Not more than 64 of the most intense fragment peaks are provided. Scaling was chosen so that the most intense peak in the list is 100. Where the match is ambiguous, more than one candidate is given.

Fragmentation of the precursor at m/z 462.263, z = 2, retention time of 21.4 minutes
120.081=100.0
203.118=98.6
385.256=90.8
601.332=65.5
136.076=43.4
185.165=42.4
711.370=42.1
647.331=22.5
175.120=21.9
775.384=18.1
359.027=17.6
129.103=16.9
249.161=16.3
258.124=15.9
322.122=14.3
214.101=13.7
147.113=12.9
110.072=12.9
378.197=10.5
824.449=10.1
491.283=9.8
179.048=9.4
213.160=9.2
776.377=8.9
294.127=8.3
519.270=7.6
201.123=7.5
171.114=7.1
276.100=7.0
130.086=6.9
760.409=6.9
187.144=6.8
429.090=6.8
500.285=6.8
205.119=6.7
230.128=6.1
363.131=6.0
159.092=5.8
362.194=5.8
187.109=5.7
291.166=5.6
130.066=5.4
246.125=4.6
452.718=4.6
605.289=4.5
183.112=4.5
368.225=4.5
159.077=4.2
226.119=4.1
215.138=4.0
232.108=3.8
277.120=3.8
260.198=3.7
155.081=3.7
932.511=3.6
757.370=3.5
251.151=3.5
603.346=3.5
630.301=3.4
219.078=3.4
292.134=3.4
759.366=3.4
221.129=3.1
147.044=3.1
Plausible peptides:
#1 VLGYISSGK [99%]
PTMs: none
Formula: C42H70N10O13
Cleavages seen: 6 of 8
Observed mass: 922.511 Da
Order not shown by the fragments: G3-Y4, S7-G8
Matched peaks: 147.113 is y1, 291.166 is y3, 378.197 is y4, 491.283 is y5, 711.370 is y7, 824.449 is y8, 213.160 is b2, 129.103 is y1-H2O, 130.086 is y1-NH3, 187.109 is y2-NH3, 185.165 is a2, 136.076 is Y immonium

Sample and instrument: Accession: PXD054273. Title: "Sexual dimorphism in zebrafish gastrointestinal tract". The sample derives from Danio rerio. Label-free proteomics of the zebrafish gastrointestinal tract to identify proteins underlying sexual dimorphism in digestion, absorption and drug metabolism. Sample details: material: gastrointestinal tract. The proteins had been digested by trypsin. Spectra were recorded on Q Exactive HF using HCD fragmentation.